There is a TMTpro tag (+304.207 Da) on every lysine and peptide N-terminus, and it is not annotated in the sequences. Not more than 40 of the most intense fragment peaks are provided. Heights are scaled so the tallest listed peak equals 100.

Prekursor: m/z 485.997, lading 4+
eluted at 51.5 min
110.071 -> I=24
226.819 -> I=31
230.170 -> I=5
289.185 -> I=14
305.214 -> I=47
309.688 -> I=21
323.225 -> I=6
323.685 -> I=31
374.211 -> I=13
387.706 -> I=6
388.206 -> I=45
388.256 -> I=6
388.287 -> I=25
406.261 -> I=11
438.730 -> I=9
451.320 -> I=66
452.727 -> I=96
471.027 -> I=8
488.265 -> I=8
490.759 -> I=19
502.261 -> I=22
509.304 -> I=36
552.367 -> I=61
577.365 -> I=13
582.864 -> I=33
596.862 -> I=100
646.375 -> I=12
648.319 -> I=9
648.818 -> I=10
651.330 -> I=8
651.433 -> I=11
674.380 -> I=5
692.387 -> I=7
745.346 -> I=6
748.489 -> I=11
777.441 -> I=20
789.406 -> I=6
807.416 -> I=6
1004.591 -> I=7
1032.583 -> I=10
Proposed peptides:
1. FGHEEVMDDGS[Dehydrated]K | high
Molecular formula: C72[13C]14H131N17[15N]4O27S
Calculated mass: 1939.9595 Da
Matched intensity: 48%
What each peak is:
ion	m/z
b5^2	452.727
y1	451.320
intact tag	305.214
b4^2	388.206
b2	509.304
b3^2	323.685
immonium H	110.071
b6^2	502.261
y3^2	289.185
y3	577.365
y4	692.387
y5-H2O	789.406
y11^2	745.346
y5	807.416
y4-H2O	674.380

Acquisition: The peptides come from proteins digested with trypsin. Data were collected on Orbitrap Fusion Lumos.